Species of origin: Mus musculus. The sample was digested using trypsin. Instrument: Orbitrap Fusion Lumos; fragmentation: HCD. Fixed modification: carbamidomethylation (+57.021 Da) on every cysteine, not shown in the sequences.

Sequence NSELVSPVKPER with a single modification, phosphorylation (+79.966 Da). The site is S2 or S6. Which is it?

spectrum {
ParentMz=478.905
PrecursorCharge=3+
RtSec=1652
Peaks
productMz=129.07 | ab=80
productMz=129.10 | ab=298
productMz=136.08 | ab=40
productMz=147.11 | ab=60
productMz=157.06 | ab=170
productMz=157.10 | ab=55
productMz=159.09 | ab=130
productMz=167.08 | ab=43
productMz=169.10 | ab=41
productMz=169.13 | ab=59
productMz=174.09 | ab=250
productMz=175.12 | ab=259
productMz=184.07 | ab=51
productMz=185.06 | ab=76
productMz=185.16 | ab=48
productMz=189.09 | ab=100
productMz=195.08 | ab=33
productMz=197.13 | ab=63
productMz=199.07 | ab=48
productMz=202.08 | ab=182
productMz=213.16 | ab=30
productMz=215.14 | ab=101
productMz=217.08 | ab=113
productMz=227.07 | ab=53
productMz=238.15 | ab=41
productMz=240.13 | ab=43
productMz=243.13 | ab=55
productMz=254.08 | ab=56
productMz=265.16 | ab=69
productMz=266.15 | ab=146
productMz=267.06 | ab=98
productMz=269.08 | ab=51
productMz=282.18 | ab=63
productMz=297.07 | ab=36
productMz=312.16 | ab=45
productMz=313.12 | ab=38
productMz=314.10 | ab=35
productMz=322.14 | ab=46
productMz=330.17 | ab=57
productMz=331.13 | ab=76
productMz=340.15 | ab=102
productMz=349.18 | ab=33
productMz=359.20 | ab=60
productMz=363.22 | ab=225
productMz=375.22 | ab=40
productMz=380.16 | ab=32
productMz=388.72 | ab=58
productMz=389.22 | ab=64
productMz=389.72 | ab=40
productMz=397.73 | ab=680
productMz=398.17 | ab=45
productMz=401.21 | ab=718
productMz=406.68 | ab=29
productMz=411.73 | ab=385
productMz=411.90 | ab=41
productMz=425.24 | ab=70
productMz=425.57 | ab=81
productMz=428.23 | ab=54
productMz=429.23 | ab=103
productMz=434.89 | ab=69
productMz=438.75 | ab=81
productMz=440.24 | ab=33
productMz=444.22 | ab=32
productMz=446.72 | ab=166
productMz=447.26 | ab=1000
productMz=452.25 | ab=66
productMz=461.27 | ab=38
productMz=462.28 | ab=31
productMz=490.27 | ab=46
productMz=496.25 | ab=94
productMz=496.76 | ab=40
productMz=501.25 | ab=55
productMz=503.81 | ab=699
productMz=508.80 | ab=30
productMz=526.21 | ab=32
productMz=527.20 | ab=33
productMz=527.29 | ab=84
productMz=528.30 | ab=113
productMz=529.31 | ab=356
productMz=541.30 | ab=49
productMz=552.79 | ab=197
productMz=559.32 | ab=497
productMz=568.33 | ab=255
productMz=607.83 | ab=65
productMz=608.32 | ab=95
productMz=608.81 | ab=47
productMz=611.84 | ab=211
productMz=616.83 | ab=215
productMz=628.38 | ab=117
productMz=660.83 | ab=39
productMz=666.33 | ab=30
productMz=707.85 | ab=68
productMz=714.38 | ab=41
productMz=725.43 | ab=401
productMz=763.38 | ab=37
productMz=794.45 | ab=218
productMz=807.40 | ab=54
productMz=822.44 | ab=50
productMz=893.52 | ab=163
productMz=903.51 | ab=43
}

Modified at S6: NSELVS[Phospho]PVKPER. What is seen for b2 at 202.08, y7^2 at 446.72 and y9^2 at 552.79 fits S6 and does not fit S2.

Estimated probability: 99%
Marked peaks: 169.13 internal PV-28; 174.09 a2; 175.12 y1; 184.07 b2-18; 185.06 b2-17; 185.16 internal LV-28; 189.09 internal SE-28; 197.13 internal PV; 199.07 internal SE-18; 202.08 b2; 213.16 internal LV; 215.14 internal EL-28; 217.08 internal SE; 243.13 internal EL; 265.16 y4^2; 312.16 internal SEL-18; 313.12 b3-18; 314.10 b3-17; 330.17 internal SEL; 331.13 b3; 363.22 y6^2; 380.16 internal LVS[Phospho]; 397.73 y7-98^2; 401.21 y3; 446.72 y7^2; 447.26 y8-98^2; 496.25 y8^2; 503.81 y9-98^2; 529.31 y4; 552.79 y9^2; 568.33 y10-98^2; 608.81 y10-17^2; 611.84 y11-98^2; 628.38 y5; 660.83 y11^2; 725.43 y6; 794.45 y7-98; 893.52 y8-98